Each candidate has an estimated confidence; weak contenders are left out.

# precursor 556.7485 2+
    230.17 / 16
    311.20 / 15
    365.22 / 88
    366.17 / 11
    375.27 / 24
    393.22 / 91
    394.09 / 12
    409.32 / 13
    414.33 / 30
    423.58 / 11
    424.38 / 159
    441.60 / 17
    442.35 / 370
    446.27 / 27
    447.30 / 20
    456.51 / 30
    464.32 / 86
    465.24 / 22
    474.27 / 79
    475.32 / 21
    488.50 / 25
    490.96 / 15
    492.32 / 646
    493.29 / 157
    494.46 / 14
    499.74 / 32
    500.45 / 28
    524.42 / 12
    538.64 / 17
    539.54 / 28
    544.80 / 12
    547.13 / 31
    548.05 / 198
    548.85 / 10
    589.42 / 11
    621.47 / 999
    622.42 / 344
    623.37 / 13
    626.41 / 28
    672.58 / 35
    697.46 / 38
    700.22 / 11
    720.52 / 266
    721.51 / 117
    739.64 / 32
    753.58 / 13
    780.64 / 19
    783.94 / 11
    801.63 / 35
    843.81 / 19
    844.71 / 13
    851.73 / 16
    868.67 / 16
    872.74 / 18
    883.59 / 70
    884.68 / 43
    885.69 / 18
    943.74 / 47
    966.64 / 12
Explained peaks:
- 365.22: a4
- 375.27: b4-18
- 393.22: b4
- 394.09: b4 13C
- 442.35: y7(2+)
- 464.32: a5
- 474.27: b5-18
- 475.32: b5-18 13C
- 492.32: b5
- 493.29: b5 13C
- 548.05: parent-18(2+)
- 621.47: y5
- 622.42: y5 13C
- 720.52: y6
- 721.51: y6 13C
- 883.59: y7
- 884.68: y7 13C
Match: GGDYVPDFDK (0.99)
Bonds covered: 3 of 9
Protein match: Chlorophyll a-b binding protein, chloroplastic (Lhcb6-1, D8SRZ1)
Residues: 212-221
Species: Selaginella moellendorffii
Observed mass: 1111.482 Da
Residues the ladder does not order: G1-D3, P6-K10

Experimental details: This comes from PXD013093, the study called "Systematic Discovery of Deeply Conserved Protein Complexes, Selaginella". The sample is from Selaginella moellendorffii. Recorded for this sample: run type: fraction series; material: green tissue; extract: native protein extract, size exclusion chromatography; fraction: SEC fraction 03. Enzymatic digestion was performed using trypsin. The experiment used Orbitrap Fusion Lumos as its mass spectrometer. Fragments were measured at unit resolution, so match them within 0.5 m/z.